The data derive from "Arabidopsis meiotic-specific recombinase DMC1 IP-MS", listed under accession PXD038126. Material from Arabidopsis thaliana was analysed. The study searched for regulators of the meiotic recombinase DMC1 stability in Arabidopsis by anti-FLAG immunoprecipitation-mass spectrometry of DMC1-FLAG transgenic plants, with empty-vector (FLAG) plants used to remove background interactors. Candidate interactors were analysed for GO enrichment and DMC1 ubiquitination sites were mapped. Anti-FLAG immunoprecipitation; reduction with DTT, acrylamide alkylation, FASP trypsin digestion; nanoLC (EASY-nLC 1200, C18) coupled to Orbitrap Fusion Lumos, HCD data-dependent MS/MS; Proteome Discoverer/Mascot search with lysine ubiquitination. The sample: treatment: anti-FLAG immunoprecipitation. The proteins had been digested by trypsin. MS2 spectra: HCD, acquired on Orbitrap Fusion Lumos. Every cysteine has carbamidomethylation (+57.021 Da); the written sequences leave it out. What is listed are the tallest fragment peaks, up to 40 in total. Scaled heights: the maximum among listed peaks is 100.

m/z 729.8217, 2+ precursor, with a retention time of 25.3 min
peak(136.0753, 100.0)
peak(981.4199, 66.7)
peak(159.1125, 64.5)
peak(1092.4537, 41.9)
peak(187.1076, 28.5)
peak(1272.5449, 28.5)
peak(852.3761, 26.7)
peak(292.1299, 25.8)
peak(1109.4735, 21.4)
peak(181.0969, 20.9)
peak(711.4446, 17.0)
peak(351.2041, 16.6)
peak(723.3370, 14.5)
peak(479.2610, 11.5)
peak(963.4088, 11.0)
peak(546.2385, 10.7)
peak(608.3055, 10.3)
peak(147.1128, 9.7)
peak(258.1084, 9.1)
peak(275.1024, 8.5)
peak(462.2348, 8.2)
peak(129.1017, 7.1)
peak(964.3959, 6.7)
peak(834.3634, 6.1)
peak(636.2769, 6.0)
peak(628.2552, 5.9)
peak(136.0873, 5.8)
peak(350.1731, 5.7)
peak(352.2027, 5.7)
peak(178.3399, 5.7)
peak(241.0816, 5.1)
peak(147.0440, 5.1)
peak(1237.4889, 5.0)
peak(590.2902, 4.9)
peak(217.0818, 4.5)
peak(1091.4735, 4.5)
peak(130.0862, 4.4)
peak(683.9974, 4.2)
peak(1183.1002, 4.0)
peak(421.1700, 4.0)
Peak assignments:
129.1017,y1-H2O
130.0862,y1-NH3
136.0753,imm Y
147.1128,y1
159.1125,a2
187.1076,b2
258.1084,int(QE)
292.1299,int(YQ)
350.1731,b3
351.2041,y3
421.1700,int(YQE)
462.2348,y4-NH3
479.2610,y4
546.2385,y9-H2O(2+)
590.2902,y5-H2O
608.3055,y5
628.2552,y10-NH3(2+)
723.3370,y6
834.3634,y7-H2O
852.3761,y7
963.4088,y8-H2O
964.3959,y8-NH3
981.4199,y8
1091.4735,y9-H2O
1092.4537,y9-NH3
1109.4735,y9
1272.5449,y10
Match: SVYQEEDEQGFK [0.99]
Modifications: none
Precursor mass error: -1.5 ppm
Cleavages seen: 9 of 11
Precursor neutral mass: 1457.629 Da